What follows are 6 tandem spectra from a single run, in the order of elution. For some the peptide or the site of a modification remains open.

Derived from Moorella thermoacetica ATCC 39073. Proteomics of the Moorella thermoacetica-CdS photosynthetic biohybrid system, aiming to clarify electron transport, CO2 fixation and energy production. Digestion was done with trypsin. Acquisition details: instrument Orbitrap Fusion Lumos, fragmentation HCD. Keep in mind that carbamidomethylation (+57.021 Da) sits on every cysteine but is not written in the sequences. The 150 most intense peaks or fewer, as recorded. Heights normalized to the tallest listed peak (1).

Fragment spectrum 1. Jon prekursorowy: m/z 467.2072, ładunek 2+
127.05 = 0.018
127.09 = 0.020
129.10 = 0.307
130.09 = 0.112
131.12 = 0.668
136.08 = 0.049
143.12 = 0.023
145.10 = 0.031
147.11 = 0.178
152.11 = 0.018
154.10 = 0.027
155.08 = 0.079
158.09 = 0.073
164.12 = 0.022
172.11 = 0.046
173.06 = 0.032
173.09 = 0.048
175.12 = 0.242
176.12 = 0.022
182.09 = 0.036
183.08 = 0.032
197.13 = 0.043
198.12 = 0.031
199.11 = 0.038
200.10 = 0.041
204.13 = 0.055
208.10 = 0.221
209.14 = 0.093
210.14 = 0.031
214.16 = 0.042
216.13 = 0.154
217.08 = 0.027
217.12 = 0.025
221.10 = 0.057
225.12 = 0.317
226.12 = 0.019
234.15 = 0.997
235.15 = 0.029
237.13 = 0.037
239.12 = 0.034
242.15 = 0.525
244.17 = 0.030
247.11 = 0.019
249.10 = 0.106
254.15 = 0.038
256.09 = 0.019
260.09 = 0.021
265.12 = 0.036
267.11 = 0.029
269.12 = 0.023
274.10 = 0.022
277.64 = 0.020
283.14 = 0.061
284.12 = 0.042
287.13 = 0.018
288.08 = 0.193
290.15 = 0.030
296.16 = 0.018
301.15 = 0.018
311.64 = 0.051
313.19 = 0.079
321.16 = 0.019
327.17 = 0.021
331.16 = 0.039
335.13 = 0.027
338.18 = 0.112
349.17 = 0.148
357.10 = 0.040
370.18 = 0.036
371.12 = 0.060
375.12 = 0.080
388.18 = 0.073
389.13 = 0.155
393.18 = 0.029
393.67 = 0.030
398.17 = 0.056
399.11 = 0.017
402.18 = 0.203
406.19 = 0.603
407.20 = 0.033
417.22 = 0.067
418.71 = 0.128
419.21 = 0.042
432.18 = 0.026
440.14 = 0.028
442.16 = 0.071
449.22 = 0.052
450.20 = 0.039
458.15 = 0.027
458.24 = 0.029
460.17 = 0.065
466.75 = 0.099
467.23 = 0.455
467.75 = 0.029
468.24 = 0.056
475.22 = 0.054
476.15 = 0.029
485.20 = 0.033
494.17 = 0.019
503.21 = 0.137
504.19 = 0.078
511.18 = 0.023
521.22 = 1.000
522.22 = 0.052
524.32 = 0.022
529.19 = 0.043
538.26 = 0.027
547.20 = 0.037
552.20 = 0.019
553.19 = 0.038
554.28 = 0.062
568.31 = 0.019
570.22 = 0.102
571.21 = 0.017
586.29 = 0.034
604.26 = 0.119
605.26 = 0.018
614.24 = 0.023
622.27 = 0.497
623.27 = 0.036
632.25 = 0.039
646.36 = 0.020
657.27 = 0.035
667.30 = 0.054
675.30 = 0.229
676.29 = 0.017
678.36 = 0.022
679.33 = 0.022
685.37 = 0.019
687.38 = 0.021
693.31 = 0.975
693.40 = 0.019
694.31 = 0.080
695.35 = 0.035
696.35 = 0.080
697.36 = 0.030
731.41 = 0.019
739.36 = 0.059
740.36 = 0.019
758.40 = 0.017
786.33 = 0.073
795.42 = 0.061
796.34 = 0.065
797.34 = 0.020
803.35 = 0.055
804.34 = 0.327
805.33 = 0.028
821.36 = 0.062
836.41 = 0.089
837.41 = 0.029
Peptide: HEEAYER, probability 35%
Neutral mass: 932.400 Da
Assigned peaks: 175.12 (y1) | 249.10 (b2-18) | 158.09 (y1-17) | 796.34 (y6) | 667.30 (y5) | 449.22 (y3-18) | 136.08 (imm Y) | 450.20 (y3-17) | 239.12 (a2) | 267.11 (b2) | 538.26 (y4) | 176.12 (y1 13C) | 797.34 (y6 13C) | 287.13 (y2-17)

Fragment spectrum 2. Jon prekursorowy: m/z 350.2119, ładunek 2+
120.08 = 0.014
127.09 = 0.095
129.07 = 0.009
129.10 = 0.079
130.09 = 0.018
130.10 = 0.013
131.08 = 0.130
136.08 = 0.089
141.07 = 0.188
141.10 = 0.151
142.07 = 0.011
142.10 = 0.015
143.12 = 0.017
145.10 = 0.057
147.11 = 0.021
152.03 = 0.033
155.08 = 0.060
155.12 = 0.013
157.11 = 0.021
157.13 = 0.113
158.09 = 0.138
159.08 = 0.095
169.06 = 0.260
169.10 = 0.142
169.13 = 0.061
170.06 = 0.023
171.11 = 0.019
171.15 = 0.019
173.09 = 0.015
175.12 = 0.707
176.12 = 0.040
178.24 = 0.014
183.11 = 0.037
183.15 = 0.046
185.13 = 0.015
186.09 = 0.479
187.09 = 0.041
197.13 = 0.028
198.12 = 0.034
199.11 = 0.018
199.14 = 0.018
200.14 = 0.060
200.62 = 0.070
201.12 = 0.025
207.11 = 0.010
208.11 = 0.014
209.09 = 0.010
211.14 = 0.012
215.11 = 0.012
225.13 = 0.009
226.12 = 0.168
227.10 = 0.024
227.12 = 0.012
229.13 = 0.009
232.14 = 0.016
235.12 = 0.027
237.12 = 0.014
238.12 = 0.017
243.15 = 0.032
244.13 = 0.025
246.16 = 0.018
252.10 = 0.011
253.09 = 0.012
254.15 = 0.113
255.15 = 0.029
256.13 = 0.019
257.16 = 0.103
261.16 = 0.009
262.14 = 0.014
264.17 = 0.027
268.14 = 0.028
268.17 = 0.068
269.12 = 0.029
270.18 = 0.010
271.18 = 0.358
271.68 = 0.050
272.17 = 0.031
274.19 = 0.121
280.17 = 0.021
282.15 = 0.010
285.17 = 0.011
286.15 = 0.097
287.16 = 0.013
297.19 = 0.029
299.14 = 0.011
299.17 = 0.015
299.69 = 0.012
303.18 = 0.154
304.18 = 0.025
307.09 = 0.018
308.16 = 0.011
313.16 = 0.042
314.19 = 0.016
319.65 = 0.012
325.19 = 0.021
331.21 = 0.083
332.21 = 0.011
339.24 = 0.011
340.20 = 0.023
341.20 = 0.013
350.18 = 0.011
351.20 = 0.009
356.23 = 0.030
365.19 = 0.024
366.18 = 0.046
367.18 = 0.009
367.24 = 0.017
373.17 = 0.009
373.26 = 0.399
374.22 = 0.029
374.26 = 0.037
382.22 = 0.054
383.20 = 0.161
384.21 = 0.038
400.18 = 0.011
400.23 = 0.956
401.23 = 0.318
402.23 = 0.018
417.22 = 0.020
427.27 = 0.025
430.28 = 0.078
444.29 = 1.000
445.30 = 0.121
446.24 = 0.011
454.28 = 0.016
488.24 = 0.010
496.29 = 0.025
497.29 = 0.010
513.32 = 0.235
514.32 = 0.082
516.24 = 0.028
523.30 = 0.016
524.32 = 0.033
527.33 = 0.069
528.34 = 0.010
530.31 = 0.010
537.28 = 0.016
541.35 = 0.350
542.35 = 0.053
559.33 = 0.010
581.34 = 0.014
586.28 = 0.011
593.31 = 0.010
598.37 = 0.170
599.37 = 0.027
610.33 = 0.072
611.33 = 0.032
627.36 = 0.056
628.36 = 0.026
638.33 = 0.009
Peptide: TGPAVVR, probability 95%
Modifications: none; Calculated mass: 698.4075 Da; Neutral mass: 698.409 Da
Assigned peaks: 444.29 (y4) | 175.12 (y1) | 373.26 (y3) | 271.18 (y5^2+) | 541.35 (y5) | 141.07 (b2-18) | 598.37 (y6) | 226.12 (int GPA) | 141.10 (int PA-28) | 169.10 (int PA) | 158.09 (y1-17) | 131.08 (a2) | 274.19 (y2) | 445.30 (y4 13C) | 257.16 (y2-17) | 159.08 (b2) | 127.09 (int GP-28) | 268.17 (int PAV) | 155.08 (int GP) | 542.35 (y5 13C) | 271.68 (y5^2+ 13C) | 176.12 (y1 13C) | 374.26 (y3 13C) | 524.32 (y5-17) | 356.23 (y3-17) | 599.37 (y6 13C) | 427.27 (y4-17) | 157.11 (y1-18) | 325.19 (int GPAV) | 171.11 (int AV) | 171.15 (int VV-28) | 256.13 (b3) | 199.14 (int VV) | 367.24 (int PAVV) | 238.12 (b3-18) | 143.12 (int AV-28) | 581.34 (y6-17) | 227.12 (int GPA 13C) | 299.69 (y6^2+) | 142.07 (b2-18 13C) | 270.18 (int AVV)

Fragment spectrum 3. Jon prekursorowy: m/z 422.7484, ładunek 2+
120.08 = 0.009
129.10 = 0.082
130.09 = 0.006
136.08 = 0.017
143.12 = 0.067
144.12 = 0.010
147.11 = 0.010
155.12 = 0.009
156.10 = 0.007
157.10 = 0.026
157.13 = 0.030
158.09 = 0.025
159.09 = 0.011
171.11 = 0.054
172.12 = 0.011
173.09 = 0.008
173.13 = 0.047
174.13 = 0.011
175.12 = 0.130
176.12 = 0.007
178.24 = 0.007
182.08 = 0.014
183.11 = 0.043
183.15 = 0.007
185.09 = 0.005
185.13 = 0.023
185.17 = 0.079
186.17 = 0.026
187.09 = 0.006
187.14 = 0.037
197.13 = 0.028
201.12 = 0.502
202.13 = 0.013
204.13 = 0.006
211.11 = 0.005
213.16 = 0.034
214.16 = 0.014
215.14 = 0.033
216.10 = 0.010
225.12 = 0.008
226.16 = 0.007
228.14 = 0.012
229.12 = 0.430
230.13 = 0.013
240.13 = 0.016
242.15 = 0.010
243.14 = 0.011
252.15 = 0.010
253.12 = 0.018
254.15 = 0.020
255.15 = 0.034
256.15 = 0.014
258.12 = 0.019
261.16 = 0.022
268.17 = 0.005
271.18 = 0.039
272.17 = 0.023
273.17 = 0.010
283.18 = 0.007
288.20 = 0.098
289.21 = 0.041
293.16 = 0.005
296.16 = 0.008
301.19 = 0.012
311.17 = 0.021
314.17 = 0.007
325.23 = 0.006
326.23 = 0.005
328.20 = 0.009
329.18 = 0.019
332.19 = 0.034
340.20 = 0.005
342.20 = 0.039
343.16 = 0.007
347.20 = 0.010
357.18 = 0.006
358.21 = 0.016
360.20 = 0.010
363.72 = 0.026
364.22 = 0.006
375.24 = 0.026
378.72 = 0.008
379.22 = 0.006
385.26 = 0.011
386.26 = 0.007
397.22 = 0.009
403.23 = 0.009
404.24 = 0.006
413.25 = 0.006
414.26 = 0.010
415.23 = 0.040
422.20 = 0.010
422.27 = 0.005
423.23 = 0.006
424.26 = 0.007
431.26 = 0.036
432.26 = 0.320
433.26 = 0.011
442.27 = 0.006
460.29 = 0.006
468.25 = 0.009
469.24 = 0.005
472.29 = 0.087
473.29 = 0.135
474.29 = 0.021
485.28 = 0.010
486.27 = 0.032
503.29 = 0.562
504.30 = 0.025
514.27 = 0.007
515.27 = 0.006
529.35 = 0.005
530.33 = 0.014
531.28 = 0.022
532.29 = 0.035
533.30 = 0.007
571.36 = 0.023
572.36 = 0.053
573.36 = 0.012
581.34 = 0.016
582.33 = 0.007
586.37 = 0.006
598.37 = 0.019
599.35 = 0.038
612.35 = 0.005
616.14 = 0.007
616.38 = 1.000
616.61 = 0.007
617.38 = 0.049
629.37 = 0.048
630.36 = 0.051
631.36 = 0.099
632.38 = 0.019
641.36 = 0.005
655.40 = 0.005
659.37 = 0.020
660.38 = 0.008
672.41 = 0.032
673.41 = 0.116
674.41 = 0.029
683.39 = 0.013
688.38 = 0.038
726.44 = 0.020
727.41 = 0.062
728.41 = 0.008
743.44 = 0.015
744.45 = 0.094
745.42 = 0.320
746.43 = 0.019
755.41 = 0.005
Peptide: VELAGSLR, probability 95%
Modifications: none; Calculated mass: 843.4814 Da; Protein match: 4Fe-4S ferredoxin, iron-sulfur binding protein (Moth_0809, Q2RKB2); Neutral mass: 843.482 Da
Assigned peaks: 616.38 (y6) | 503.29 (y5) | 201.12 (a2) | 229.12 (b2) | 432.26 (y4) | 745.42 (y7) | 175.12 (y1) | 288.20 (y2) | 727.41 (y7-18) | 617.38 (y6 13C) | 289.21 (y2 13C) | 415.23 (y4-17) | 271.18 (y2-17) | 342.20 (b3) | 599.35 (y6-17) | 215.14 (int EL-28) | 486.27 (y5-17) | 157.13 (int LA-28) | 375.24 (y3) | 158.09 (y1-17) | 504.30 (y5 13C) | 185.13 (int LA) | 746.43 (y7 13C) | 598.37 (y6-18) | 329.18 (int LAGS) | 358.21 (y3-17) | 202.13 (a2 13C) | 433.26 (y4 13C) | 243.14 (int EL) | 252.15 (y5^2+) | 216.10 (int AGS) | 242.15 (int LAG) | 485.28 (y5-18) | 225.12 (int EL-18) | 296.16 (int ELA-18) | 176.12 (y1 13C) | 314.17 (int ELA) | 211.11 (b2-18)
Likely interfering peptide: GVAWVAGGK, charge 2, m/z 422.74; its peaks: 147.11 (y1) | 157.10 (b2) | 204.13 (y2) | 228.14 (b3) | 261.16 (y3) | 332.19 (y4) | 431.26 (y5) | 688.38 (y7)

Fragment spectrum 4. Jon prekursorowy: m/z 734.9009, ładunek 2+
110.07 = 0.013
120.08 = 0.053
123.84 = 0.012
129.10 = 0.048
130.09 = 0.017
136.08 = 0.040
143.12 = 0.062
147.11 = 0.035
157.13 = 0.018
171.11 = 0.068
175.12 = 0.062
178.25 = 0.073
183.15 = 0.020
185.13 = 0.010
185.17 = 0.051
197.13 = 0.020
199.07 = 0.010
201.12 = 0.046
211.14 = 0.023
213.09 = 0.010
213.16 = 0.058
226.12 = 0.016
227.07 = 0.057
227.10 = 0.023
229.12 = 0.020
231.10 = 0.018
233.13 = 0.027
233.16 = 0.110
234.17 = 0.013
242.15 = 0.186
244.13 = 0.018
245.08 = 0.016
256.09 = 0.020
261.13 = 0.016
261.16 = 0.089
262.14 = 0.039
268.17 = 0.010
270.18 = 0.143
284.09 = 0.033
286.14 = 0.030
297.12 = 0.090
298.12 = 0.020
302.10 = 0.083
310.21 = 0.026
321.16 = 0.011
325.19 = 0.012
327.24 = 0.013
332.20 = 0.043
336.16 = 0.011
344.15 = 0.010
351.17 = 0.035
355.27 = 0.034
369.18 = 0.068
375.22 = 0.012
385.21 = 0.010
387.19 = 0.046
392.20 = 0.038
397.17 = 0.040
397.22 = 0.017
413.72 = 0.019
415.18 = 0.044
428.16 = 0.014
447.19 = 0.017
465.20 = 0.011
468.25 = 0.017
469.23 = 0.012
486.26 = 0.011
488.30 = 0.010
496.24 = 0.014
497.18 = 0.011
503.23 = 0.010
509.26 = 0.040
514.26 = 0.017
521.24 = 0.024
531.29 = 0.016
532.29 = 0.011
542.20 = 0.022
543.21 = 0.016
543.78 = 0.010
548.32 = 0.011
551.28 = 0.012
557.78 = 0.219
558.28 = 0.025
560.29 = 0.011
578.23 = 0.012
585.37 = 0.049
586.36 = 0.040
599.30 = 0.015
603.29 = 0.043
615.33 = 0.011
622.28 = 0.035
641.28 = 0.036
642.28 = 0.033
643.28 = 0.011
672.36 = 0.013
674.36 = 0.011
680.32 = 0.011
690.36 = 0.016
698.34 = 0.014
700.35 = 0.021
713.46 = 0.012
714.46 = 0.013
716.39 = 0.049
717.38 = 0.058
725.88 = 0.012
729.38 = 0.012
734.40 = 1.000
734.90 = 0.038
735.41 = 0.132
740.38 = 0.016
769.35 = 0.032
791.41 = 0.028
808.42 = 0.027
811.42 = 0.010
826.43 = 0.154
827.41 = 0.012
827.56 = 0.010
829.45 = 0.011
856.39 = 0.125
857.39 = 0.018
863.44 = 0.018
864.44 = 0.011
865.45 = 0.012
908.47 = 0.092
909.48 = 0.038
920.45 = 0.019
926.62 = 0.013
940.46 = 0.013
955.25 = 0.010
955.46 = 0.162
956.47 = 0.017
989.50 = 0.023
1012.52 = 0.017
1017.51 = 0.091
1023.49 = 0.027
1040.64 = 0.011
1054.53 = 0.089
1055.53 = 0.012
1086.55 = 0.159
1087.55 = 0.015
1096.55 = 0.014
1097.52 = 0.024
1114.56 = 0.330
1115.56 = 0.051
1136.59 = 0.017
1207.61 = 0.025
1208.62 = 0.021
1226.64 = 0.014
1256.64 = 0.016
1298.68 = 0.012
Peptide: no confident match
Neutral mass: 1467.787 Da
Some peaks fit a peptide that may have been co-isolated: EDGLVVSFTEMNK, charge 2, m/z 734.85; its peaks: 147.11 (y1) | 245.08 (b2) | 261.16 (y2) | 302.10 (b3) | 392.20 (y3) | 415.18 (b4) | 521.24 (y4) | 622.28 (y5) | 856.39 (y7) | 955.46 (y8) | 1054.53 (y9)

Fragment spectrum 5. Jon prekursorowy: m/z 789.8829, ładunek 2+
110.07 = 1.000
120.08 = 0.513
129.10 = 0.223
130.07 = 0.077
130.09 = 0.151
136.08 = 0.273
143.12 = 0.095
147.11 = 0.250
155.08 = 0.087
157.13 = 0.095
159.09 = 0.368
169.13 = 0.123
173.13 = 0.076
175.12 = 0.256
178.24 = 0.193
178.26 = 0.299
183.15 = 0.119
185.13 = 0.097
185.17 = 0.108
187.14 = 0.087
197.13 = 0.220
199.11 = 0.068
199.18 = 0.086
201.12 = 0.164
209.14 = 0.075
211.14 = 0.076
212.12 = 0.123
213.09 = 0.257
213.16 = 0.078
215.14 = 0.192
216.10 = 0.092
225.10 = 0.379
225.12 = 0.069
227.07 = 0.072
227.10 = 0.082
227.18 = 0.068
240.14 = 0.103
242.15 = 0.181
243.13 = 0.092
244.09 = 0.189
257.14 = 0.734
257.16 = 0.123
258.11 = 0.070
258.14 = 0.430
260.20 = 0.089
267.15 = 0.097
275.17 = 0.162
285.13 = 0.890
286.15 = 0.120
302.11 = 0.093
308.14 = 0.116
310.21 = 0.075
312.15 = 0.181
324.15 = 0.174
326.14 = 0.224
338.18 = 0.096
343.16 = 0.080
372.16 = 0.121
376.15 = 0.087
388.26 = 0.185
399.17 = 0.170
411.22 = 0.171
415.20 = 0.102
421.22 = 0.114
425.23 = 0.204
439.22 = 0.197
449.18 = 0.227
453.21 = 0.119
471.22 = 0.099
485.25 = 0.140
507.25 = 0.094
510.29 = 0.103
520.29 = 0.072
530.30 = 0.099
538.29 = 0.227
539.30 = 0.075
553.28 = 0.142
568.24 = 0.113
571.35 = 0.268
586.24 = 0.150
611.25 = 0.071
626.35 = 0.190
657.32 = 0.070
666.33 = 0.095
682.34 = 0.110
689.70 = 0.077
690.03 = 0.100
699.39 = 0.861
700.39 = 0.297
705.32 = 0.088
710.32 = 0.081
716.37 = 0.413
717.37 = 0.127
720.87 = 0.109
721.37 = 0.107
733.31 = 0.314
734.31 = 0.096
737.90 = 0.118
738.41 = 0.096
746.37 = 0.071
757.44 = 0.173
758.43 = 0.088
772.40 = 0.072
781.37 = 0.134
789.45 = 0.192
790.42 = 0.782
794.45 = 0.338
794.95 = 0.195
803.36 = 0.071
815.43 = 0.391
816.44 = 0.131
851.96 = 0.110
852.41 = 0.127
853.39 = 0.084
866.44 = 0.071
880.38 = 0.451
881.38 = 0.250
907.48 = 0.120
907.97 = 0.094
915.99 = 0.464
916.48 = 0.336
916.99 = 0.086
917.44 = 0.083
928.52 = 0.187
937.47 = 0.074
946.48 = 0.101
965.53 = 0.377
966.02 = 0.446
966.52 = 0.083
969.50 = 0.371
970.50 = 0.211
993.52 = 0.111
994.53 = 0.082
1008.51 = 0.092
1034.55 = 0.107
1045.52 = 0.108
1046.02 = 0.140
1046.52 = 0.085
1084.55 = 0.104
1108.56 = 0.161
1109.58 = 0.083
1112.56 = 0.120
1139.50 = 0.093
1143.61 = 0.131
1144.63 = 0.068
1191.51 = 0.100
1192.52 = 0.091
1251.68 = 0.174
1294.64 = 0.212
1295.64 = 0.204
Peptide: not identified
Neutral mass: 1577.751 Da

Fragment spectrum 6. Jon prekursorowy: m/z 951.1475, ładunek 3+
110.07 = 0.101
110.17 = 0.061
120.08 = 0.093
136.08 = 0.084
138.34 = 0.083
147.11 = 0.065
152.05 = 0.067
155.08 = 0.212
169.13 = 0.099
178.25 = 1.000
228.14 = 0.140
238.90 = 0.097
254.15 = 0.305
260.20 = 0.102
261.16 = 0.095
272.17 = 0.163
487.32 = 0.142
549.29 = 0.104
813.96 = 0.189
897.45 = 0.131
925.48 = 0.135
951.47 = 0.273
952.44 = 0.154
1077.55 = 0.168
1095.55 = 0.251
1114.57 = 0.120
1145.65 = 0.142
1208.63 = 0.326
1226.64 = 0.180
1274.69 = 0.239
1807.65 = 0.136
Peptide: unidentified
Neutral mass: 2850.421 Da